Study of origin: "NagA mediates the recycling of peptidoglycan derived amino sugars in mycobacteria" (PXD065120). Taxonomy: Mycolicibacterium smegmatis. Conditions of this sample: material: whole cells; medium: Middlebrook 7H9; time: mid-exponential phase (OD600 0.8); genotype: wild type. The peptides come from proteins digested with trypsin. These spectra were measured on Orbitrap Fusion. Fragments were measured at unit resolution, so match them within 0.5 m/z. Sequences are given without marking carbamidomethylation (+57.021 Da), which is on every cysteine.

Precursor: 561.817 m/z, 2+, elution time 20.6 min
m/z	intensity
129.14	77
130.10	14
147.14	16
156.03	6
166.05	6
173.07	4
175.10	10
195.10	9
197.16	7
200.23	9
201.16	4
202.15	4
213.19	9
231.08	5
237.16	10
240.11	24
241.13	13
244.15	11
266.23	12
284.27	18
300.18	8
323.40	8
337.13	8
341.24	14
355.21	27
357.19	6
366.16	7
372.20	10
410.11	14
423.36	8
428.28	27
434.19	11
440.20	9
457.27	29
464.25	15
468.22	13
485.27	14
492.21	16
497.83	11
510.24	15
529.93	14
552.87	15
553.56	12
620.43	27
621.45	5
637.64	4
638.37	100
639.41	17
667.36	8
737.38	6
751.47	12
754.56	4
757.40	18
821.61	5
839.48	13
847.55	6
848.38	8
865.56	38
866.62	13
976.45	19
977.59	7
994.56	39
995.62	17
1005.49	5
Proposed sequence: GAEQPLAAPLR, probability 0.98
Modifications: none
Explained intensity: 30%
Precursor neutral mass: 1121.619 Da
Residues the ladder does not order: G1-A2, P5-A7, A8-L10
Assignments:
| m/z | ion |
|---|---|
| 129.14 | b2 |
| 994.56 | y9 |
| 865.56 | y8 |
| 240.11 | b3-H2O |
| 995.62 | y9+i |
| 552.87 | precursor-H2O^2 |
| 510.24 | y5-NH3 |
| 866.62 | y8+i |
| 497.83 | y9^2 |
| 175.10 | y1 |
| 667.36 | b7 |
| 848.38 | y8-NH3 |
| 737.38 | y7 |
| 847.55 | y8-H2O |